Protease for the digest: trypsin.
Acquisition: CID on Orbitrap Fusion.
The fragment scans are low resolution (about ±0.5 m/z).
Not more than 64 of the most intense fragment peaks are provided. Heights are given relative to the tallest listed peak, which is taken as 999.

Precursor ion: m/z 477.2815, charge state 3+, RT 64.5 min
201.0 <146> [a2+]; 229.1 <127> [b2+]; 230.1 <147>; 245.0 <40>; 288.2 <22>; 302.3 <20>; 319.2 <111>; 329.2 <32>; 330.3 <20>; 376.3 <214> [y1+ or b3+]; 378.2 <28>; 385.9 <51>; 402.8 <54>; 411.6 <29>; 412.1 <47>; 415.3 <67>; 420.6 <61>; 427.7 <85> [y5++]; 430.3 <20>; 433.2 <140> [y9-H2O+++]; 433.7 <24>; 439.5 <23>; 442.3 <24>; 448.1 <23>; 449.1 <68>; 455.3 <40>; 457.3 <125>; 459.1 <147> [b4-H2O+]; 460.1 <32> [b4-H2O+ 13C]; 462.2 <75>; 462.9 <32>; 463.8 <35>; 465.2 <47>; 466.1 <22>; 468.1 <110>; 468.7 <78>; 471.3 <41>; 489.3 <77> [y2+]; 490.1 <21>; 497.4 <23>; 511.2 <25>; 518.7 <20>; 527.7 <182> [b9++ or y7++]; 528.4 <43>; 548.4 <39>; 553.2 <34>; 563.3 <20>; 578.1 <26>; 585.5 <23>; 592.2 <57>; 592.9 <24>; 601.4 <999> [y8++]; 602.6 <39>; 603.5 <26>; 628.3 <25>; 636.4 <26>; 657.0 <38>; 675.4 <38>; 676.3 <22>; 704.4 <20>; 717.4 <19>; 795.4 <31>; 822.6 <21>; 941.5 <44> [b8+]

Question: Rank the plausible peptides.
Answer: DIFTVHDILK(tmt) (almost certain, 99%)